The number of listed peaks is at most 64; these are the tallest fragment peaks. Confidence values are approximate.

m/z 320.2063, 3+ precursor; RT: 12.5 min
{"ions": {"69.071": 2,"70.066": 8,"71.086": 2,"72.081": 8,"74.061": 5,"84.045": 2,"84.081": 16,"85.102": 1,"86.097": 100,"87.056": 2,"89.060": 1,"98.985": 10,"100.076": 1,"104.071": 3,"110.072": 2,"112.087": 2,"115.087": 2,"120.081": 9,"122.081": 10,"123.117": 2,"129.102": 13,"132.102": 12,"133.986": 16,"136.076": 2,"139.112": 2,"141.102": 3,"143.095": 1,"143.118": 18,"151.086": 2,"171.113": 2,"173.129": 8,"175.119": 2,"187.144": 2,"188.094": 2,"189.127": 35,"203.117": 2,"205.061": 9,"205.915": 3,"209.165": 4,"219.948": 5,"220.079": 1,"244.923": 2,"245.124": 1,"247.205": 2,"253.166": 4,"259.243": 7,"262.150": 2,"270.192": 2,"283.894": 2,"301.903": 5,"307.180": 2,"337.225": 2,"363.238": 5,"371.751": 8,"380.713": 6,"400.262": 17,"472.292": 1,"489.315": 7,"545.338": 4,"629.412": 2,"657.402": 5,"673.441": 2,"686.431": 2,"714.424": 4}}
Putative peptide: ATIKALVSR
Probability: 0.80
Also possible: nothing close
Measured neutral mass: 957.597 Da
Peak assignments: immonium V at 72.081; immonium T at 74.061; immonium K-NH3 at 84.081; immonium L/I at 86.097; immonium R-NH3 at 112.087; y_1 at 175.119; y_2-NH3 at 245.124; y_2 at 262.150; y_6++ at 337.225; y_5 at 545.338; y_6 at 673.441

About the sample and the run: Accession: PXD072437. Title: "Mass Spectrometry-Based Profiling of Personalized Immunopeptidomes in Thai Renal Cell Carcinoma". The sample analysed here came from Homo sapiens. The sample: material: kidney tumour tissue; clinical group: renal cell carcinoma; extract: HLA class I immunopeptides (W6/32 immunoprecipitation); fraction: 1. The samples were not digested with a protease. Which instrument? Q Exactive HF.